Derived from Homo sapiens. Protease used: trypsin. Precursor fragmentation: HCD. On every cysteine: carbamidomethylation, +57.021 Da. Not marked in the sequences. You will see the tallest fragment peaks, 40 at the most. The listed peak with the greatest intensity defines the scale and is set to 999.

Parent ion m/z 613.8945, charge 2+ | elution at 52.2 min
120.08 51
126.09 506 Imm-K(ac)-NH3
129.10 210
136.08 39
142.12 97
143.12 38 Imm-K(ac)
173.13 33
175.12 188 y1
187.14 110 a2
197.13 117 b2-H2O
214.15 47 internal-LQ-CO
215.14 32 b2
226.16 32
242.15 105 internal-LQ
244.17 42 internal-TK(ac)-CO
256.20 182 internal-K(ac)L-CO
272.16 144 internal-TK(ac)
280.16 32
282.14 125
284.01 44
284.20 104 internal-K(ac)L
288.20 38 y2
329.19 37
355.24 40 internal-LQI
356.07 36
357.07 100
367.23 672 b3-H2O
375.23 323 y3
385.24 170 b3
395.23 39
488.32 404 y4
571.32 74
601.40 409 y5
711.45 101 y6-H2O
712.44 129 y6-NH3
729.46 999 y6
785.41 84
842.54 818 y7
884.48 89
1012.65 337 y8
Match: LTK(ac)LQILSLR
Confidence: probable
Mods: acetylation on K3
Elemental formula: C56H103N15O15
Mass error: -1.1 ppm
Bond coverage: 8 of 9
Residues the ladder does not order: L1-T2